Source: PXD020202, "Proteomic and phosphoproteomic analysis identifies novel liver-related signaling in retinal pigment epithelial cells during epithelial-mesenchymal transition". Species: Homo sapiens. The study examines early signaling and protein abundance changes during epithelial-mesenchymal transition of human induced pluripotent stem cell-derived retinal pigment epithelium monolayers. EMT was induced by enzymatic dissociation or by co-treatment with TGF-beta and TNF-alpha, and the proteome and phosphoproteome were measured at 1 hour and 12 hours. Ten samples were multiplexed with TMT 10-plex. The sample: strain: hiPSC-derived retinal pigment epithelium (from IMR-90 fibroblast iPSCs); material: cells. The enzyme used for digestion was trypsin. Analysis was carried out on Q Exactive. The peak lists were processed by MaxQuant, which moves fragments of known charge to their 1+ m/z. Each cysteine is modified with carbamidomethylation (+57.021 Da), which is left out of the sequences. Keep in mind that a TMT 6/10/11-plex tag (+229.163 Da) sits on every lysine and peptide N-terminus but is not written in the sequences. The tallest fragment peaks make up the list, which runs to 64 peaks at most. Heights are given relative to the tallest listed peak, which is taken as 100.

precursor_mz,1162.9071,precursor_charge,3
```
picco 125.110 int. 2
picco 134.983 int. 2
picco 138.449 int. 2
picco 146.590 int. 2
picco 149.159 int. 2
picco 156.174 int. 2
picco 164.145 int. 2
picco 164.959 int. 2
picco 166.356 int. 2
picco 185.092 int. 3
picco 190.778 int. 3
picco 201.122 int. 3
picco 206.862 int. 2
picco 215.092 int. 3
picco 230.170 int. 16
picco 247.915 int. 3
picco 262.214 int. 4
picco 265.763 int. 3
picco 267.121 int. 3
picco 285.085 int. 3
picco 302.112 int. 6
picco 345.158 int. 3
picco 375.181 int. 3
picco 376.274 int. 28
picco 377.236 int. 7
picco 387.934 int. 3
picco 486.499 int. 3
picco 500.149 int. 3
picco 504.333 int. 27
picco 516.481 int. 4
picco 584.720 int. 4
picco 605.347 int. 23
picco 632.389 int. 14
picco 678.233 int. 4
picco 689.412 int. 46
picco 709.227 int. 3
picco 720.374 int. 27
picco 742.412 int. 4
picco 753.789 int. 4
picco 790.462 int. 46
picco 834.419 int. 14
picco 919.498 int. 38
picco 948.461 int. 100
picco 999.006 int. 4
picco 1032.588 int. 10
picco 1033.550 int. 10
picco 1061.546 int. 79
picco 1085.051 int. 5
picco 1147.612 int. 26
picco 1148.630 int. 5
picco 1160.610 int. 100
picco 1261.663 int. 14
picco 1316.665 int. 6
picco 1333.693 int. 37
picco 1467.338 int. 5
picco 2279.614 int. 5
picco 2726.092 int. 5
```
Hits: {"FLDDNNIVTSSGDTTCALWDIETGQQK": "firm, 99%"}
Mods: only the fixed ones; Chemical formula: C144[13C]8H238N36[15N]2O53S; Monoisotopic mass: 3485.7026 Da; Mass error: -0.9 ppm; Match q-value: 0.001; Taxon: Homo sapiens; Measured neutral mass: 3485.699 Da; Order not shown by the fragments: L2-D3, S10-L18
Peak identities:
mz,ion
201.122,int. VT
230.170,intact tag
302.112,int. WD
345.158,int. CAL
376.274,y(1)
377.236,b(1)
504.333,y(2)
605.347,b(3)
632.389,y(3)
689.412,y(4)
720.374,b(4)
790.462,y(5)
834.419,b(5)
919.498,y(6)
948.461,b(6)
1032.588,y(7)
1033.550,a(7)
1061.546,b(7)
1147.612,y(8)
1160.610,b(8)
1261.663,b(9)
1316.665,y(9)-NH3
1333.693,y(9)